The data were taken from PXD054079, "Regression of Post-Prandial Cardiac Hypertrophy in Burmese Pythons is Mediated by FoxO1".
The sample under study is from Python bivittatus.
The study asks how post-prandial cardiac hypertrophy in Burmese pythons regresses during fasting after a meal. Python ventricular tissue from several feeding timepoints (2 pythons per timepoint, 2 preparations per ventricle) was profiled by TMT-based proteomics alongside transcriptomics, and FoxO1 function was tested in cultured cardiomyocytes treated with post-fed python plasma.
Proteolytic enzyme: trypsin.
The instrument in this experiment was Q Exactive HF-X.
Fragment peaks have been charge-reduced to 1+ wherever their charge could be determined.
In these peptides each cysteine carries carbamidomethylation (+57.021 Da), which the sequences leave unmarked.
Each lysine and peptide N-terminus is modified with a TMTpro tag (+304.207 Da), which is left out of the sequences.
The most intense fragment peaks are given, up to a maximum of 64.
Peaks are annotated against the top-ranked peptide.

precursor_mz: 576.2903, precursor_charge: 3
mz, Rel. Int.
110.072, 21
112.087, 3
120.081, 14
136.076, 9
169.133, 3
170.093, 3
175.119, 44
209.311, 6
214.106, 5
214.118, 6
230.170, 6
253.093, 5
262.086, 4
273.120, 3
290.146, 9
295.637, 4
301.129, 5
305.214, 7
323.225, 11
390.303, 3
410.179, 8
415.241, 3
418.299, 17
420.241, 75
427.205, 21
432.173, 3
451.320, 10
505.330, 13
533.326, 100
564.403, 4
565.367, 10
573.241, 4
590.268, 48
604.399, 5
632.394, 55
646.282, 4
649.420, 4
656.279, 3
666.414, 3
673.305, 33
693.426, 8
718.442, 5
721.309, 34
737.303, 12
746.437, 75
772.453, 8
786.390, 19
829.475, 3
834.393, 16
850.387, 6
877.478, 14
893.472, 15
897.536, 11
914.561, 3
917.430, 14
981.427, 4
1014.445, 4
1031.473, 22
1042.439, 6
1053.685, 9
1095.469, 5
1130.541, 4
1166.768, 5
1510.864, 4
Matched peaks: 175.119 (y1) | 290.146 (y2) | 427.205 (y3) | 214.106 (y3²⁺) | 590.268 (y4) | 295.637 (y4²⁺) | 721.309 (y5) | 834.393 (y6) | 981.427 (y7) | 1095.469 (y8) | 420.241 (b1) | 533.326 (b2) | 632.394 (b3) | 746.437 (b4) | 893.472 (b5) | 273.120 (y2-NH3) | 410.179 (y3-NH3) | 573.241 (y4-NH3) | 917.430 (y7-CH4SO) | 1031.473 (y8-CH4SO) | 1130.541 (y9-CH4SO) | 829.475 (b5-CH4SO) | 505.330 (a2) | 604.399 (a3) | 718.442 (a4) | 214.118 (VN internal) | 253.093 (HD internal) | 262.086 (NM[Oxidation] internal) | 301.129 (YH internal) | 432.173 (MYH internal) | 110.072 (imm(H)) | 112.087 (imm(R-NH3)) | 136.076 (imm(Y)) | 305.214 (intact tag)
Matches: {"DIVNM[Oxidation]LMYHDR": 0.80, "DIVNMLM[Oxidation]YHDR": 0.20}
From protein: Alpha-1,4 glucan phosphorylase (PYGM, A0A9F5J0H7); Location: 686-696; Organism: Python bivittatus